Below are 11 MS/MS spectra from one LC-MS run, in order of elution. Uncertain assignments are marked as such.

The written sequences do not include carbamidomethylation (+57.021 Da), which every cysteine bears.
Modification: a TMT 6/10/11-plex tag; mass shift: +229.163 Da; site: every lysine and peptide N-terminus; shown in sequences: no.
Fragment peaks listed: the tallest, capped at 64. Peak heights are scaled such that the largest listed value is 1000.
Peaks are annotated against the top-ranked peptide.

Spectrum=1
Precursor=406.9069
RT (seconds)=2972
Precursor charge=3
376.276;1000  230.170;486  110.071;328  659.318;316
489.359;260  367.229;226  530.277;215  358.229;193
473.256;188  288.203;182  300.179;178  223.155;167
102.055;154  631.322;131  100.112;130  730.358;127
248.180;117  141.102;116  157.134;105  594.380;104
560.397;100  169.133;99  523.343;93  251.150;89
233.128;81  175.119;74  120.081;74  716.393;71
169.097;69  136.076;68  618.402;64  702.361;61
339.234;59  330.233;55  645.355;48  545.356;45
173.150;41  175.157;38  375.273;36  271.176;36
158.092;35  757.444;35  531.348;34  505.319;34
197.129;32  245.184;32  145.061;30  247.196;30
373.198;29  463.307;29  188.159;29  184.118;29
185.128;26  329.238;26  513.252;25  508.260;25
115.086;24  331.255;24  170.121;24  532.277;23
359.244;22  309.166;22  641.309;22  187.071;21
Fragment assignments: 376.276: y1+; 489.359: y2+; 245.184: y2++; 560.397: y3+; 358.229: b1+; 473.256: b2+; 530.277: b3+; 659.318: b4+; 730.358: b5+; 513.252: b3-NH3+; 641.309: b4-H2O+; 330.233: a1+; 631.322: a4+; 702.361: a5+; 102.055: imm. E; 230.170: cleaved tag
Potential peptides:
1. QN[Deamidated]GEALK, probability 0.99

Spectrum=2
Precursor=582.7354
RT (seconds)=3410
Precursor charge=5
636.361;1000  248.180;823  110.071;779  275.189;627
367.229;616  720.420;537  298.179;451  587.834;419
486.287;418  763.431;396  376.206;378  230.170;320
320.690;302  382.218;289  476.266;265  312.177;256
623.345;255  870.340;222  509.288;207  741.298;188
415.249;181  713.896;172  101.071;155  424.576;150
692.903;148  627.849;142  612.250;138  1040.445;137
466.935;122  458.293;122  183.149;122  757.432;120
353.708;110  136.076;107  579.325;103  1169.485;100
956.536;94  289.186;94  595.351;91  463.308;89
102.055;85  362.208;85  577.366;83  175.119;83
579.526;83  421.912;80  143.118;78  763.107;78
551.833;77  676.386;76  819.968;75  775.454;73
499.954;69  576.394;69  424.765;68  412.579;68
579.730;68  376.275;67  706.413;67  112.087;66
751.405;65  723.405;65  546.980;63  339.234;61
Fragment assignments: none
Potential peptides: unassigned

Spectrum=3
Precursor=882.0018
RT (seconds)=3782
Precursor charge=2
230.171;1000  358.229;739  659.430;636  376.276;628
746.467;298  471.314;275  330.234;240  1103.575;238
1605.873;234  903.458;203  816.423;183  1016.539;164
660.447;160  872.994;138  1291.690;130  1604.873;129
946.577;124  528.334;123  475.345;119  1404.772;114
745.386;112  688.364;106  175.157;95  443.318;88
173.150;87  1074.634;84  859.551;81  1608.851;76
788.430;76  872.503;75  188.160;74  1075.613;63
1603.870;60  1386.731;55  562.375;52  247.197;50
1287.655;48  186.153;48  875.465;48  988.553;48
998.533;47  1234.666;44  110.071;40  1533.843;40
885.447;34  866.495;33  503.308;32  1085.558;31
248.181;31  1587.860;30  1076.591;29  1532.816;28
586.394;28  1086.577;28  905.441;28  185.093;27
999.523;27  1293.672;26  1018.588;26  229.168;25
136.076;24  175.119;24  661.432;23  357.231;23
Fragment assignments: 376.276: y1+; 475.345: y2+; 562.375: y3+; 659.430: y4+; 746.467: y5+; 859.551: y6+; 946.577: y7+; 1074.634: y9+; 1234.666: y10+; 1291.690: y11+; 1404.772: y12+; 358.229: b1+; 471.314: b2+; 528.334: b3+; 688.364: b4+; 745.386: b5+; 816.423: b6+; 903.458: b7+; 1016.539: b8+; 1103.575: b9+; 1287.655: b11+; 1386.731: b12+; 885.447: b7-H2O+; 998.533: b8-H2O+; 999.523: b8-NH3+; 1085.558: b9-H2O+; 330.234: a1+; 443.318: a2+; 788.430: a6+; 875.465: a7+; 872.503: precursor-H2O++; 872.994: precursor-NH3++; 185.093: internal SP; 230.171: cleaved tag
Potential peptides:
1. QLGCGASLSPSVK with an M+1 precursor, probability 0.99

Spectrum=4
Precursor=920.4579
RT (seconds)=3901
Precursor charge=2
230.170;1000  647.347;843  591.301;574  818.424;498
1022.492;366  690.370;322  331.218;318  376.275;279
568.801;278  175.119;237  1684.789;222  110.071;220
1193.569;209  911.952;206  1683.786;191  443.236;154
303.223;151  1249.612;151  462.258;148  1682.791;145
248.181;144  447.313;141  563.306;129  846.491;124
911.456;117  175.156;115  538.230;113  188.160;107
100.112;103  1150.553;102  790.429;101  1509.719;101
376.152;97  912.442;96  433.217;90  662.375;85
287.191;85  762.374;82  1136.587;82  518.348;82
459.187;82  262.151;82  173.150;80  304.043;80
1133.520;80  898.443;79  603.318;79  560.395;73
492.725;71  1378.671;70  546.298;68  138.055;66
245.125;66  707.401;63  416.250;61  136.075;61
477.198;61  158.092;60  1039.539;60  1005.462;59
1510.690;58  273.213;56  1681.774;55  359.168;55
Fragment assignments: 175.119: y1+; 262.151: y2+; 433.217: y4+; 546.298: y5+; 647.347: y6+; 762.374: y7+; 1022.492: y9+; 1150.553: y10+; 1249.612: y11+; 1378.671: y12+; 331.218: b1+; 462.258: b2+; 591.301: b3+; 690.370: b4+; 818.424: b5+; 1193.569: b8+; 158.092: y1-NH3+; 245.125: y2-NH3+; 359.168: y3-NH3+; 1005.462: y9-NH3+; 1133.520: y10-NH3+; 303.223: a1+; 563.306: a3+; 662.375: a4+; 790.429: a5+; 911.456: precursor-H2O++; 911.952: precursor-NH3++; 376.152: internal PYN[Deamidated]; 477.198: internal PYN[Deamidated]T; 136.075: imm. Y; 230.170: cleaved tag
Potential peptides:
1. TMEVQPYN[Deamidated]TIGNSR, probability 0.99

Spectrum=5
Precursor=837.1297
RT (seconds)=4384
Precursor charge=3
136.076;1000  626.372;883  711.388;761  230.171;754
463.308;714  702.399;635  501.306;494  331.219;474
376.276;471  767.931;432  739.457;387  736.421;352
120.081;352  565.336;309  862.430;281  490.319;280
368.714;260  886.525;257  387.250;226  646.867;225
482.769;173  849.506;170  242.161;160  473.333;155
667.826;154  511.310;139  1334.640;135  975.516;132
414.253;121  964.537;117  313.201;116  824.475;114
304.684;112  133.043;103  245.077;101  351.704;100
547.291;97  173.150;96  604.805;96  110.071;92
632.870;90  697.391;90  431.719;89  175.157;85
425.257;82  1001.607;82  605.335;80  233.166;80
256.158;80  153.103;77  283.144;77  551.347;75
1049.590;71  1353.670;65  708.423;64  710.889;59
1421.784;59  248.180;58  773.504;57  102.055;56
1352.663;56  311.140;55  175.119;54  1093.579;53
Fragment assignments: 376.276: y1+; 490.319: y2+; 702.399: y4+; 351.704: y4++; 862.430: y5+; 431.719: y5++; 975.516: y6+; 387.250: b3++; 1001.607: b5+; 501.306: b5++; 565.336: b6++; 646.867: b7++; 711.388: b8++; 767.931: b9++; 824.475: b10++; 102.055: imm. E; 133.043: imm. C(cam); 136.076: imm. Y; 230.171: cleaved tag
Potential peptides:
1. KADLDQYELLCPDNK, probability 0.90

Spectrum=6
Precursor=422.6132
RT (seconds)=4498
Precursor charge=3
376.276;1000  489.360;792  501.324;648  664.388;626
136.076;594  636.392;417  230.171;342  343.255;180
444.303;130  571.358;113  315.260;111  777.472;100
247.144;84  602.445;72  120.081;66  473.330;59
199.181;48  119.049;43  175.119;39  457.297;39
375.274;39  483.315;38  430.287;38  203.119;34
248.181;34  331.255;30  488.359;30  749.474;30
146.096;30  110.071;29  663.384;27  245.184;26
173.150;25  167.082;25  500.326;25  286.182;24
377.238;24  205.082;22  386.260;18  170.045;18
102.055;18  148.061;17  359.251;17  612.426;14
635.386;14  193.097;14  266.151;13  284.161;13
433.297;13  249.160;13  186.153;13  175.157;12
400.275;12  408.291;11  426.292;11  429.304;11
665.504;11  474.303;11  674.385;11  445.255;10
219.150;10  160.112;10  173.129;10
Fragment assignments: 376.276: y1+; 489.360: y2+; 245.184: y2++; 602.445: y3+; 343.255: b1+; 444.303: b2+; 501.324: b3+; 664.388: b4+; 777.472: b5+; 359.251: y1-NH3+; 426.292: b2-H2O+; 483.315: b3-H2O+; 315.260: a1+; 473.330: a3+; 636.392: a4+; 749.474: a5+; 136.076: imm. Y; 230.171: cleaved tag
Potential peptides:
1. ITGYIIK, probability 0.99

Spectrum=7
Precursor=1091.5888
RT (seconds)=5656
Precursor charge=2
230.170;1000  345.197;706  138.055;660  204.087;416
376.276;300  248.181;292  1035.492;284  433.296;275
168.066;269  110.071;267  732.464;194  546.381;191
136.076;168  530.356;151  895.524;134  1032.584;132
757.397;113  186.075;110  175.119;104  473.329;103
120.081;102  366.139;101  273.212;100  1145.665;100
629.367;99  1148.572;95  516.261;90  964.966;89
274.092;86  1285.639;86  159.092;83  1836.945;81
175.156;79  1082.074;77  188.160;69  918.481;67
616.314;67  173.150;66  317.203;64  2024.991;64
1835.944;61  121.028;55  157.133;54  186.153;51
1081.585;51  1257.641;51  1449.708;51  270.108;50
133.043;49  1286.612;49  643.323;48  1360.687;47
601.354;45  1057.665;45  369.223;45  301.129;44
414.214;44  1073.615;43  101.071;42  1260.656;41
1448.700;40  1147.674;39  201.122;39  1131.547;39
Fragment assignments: 376.276: y1+; 433.296: y2+; 546.381: y3+; 732.464: y4+; 895.524: y5+; 1032.584: y6+; 1145.665: y7+; 918.481: y13++; 345.197: b1+; 516.261: b3+; 757.397: b5+; 1035.492: b7+; 1148.572: b8+; 1285.639: b9+; 643.323: b9++; 1448.700: b10+; 1131.547: b8-NH3+; 317.203: a1+; 1257.641: a9+; 1082.074: precursor-NH3++; 301.129: internal HY; 414.214: internal LHY; 101.071: imm. Q; 110.071: imm. H; 136.076: imm. Y; 159.092: imm. W; 230.170: cleaved tag; 1449.708: b10+ isotope
Potential peptides:
1. N[Deamidated]GNLQYDLHYWLGK with an M+2 precursor, probability 0.90

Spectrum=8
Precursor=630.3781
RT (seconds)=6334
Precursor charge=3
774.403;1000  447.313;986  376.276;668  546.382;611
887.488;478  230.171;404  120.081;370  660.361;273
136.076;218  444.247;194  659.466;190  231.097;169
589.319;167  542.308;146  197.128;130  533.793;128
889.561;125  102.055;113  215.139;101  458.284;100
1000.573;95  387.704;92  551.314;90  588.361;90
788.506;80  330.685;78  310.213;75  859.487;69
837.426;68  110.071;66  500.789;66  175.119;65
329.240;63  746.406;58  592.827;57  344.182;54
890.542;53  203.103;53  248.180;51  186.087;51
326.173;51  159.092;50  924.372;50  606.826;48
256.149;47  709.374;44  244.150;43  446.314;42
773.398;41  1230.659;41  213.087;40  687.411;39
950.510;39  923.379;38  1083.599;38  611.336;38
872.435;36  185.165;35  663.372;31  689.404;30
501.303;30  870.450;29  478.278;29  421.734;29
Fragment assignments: 376.276: y1+; 447.313: y2+; 546.382: y3+; 659.466: y4+; 788.506: y5+; 889.561: y6+; 329.240: b1+; 458.284: b2+; 589.319: b3+; 660.361: b4+; 774.403: b5+; 887.488: b6+; 1000.573: b7+; 1230.659: b9+; 1083.599: b8-H2O+; 746.406: a5+; 859.487: a6+; 186.087: internal AN; 197.128: internal LT-H2O; 203.103: internal TE-CO; 213.087: internal TE-H2O; 215.139: internal LT; 231.097: internal TE; 326.173: internal LTE-H2O; 344.182: internal LTE; 102.055: imm. E; 230.171: cleaved tag
Potential peptides:
1. VEMANLLTELVAK, probability 0.99

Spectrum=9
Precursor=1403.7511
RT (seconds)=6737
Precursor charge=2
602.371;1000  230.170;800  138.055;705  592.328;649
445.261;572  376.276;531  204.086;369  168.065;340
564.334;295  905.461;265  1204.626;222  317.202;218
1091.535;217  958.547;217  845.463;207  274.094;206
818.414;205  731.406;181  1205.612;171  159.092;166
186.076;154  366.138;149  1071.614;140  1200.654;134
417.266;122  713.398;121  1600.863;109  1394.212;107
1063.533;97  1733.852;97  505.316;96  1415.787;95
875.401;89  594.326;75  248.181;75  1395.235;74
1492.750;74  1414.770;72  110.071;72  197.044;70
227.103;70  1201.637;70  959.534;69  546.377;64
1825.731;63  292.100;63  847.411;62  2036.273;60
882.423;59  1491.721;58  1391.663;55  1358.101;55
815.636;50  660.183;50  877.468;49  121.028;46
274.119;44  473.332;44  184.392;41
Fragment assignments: 376.276: y1+; 505.316: y2+; 602.371: y3+; 731.406: y4+; 845.463: y5+; 958.547: y6+; 1071.614: y7+; 1200.654: y8+; 1600.863: y11+; 317.202: b1+; 445.261: b2+; 592.328: b3+; 818.414: b5+; 905.461: b6+; 1091.535: b7+; 1204.626: b8+; 1491.721: b10+; 1733.852: b12+; 713.398: y4-H2O+; 417.266: a2+; 564.334: a3+; 1063.533: a7+; 1394.212: precursor-NH3++; 227.103: internal PE; 274.119: internal SW; 159.092: imm. W; 230.170: cleaved tag
Potential peptides:
1. SQFPESWLWTIEILNEPEK with an M+2 precursor, probability 0.99

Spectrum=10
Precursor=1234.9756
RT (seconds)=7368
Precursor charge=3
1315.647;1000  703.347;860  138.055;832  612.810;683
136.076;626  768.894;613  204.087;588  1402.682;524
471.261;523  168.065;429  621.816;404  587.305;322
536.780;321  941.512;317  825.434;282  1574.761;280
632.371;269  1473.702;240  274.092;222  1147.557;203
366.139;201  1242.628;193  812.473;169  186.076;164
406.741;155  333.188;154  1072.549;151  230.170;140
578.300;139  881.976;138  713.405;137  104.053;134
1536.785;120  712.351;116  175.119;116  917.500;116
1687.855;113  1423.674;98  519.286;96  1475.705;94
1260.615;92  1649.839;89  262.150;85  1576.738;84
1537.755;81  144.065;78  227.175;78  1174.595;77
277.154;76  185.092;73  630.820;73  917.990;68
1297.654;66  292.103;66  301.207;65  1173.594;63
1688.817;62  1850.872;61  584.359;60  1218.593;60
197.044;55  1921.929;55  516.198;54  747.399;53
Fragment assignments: 175.119: y1+; 262.150: y2+; 333.188: y3+; 519.286: y5+; 632.371: y6+; 747.399: y7+; 1147.557: y11+; 1218.593: y12+; 301.207: b1+; 584.359: b4+; 713.405: b5+; 812.473: b6+; 941.512: b7+; 1072.549: b8+; 1173.594: b9+; 1260.615: b10+; 1423.674: b11+; 1536.785: b12+; 1649.839: b13+; 1242.628: b10-H2O+; 104.053: imm. M; 136.076: imm. Y; 230.170: cleaved tag; 1174.595: b9+ isotope
Potential peptides:
1. APSVEVEMTSYLLLAYLTASP[Oxidation]APSSEDLSVASR with an M+3 precursor, probability 0.99

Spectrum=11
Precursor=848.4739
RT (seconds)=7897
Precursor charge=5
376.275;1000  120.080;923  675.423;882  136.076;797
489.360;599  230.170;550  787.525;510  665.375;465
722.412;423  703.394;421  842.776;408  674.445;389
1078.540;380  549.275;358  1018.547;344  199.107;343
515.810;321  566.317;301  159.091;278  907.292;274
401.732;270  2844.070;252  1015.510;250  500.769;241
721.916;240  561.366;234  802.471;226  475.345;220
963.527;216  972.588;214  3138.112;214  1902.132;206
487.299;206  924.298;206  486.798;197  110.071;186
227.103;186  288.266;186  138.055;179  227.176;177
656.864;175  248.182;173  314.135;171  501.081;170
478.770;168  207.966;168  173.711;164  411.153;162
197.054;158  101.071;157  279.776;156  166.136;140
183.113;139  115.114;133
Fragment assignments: 376.275: y1+; 489.360: y2+; 675.423: y4+; 972.588: y7+; 486.798: y7++; 561.366: b3+; 674.445: b4+; 787.525: b5+; 314.135: internal PES; 120.080: imm. F; 230.170: cleaved tag; 487.299: y7++ isotope
Potential peptides:
1. AIFILNEANNLGLLDPESVSLIILVSDGDPTVGELK with an M+1 precursor, probability 0.35
2. AIFILNEAN[Deamidated]NLGLLDPESVSLIILVSDGDPTVGELK, probability 0.15
3. AIFILNEANN[Deamidated]LGLLDPESVSLIILVSDGDPTVGELK, probability 0.10
4. none of these, probability 0.40
The extra dalton could be deamidation or an isotope peak.

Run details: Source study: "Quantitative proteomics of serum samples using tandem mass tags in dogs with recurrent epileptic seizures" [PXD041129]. Source species: Canis lupus. The sample: material: serum. Digestion was done with trypsin. MS instrument: Q Exactive.